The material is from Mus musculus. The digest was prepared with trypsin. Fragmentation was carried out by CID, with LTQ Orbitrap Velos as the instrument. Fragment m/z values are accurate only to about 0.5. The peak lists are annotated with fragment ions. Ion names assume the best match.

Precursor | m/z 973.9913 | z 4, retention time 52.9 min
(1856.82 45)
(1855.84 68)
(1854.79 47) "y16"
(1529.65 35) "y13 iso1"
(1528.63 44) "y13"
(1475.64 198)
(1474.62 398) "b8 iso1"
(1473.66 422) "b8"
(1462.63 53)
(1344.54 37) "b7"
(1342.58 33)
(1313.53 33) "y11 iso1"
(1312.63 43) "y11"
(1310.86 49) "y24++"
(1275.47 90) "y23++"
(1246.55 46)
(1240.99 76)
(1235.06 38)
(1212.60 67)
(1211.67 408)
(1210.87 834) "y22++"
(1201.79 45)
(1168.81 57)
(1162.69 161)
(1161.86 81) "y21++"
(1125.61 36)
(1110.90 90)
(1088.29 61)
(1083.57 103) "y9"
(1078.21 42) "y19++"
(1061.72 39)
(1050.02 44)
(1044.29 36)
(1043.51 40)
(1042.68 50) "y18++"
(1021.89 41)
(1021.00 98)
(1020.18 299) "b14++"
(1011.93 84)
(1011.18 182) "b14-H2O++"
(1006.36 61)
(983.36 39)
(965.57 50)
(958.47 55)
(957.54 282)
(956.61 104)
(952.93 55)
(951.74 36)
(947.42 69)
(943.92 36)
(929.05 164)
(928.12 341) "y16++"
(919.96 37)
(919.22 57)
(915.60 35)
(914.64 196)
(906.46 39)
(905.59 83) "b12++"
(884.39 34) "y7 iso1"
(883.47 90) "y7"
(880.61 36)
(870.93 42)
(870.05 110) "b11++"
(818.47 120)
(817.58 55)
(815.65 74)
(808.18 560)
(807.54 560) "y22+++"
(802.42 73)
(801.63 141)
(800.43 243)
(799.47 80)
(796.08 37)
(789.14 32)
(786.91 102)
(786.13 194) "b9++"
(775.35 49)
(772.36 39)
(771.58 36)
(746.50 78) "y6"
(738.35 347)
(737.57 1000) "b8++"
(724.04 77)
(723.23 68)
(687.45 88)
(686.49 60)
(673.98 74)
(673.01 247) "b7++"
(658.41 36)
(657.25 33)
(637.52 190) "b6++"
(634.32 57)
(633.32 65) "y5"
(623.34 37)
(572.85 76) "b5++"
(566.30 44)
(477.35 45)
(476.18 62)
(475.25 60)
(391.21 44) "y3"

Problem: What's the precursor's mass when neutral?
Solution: Mass (neutral) 3891.936 Da, computed as (m/z − 1.00728) × 4.

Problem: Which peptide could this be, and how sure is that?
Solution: (+229.16)-K(+229.16)C(+125.05)EAEEAEPPAATQPQTSETQISHLLESER (99%)

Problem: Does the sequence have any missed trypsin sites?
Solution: Yes, 1: after K1.